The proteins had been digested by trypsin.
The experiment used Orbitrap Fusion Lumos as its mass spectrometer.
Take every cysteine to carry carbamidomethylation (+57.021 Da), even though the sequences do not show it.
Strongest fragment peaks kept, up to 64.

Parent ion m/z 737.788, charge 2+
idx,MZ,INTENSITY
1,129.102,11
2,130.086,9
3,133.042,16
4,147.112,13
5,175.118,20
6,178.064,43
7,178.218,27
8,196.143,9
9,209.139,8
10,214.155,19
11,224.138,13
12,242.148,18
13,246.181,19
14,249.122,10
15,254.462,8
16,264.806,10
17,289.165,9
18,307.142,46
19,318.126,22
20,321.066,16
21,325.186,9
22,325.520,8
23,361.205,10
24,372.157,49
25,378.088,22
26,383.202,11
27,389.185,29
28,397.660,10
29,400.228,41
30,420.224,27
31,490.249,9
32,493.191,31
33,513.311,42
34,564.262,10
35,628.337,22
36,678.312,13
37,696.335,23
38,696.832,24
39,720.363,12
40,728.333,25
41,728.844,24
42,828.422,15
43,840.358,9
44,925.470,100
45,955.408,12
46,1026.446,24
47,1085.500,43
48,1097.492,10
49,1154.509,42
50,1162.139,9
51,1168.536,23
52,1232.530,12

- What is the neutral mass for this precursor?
  1473.561 Da, found by subtracting 1.00728 from the m/z and multiplying the difference by 2.

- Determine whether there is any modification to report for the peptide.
  No reportable modification.

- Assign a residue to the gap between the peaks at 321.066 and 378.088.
  That is a gap of 57.022, so it matches glycine (G) (residue mass 57.021).

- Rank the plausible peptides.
  CCGAANYTDWEK
How sure: very strong

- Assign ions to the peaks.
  [(129.102, "y1-H2O"), (130.086, "y1-NH3"), (133.042, "a1"), (147.112, "y1"), (321.066, "b2"), (378.088, "b3"), (678.312, "y5"), (955.408, "y7"), (1026.446, "y8"), (1097.492, "y9"), (1154.509, "y10")]
Another precursor seems to contribute: QLM(ox)CPAEDLPQR/2 at m/z 737.34, with y1 175.118, b2 242.148, b3 389.185, y3 400.228, y4 513.311, y5 628.337, y7 828.422, y8 925.470, y9 1085.500, y10 1232.530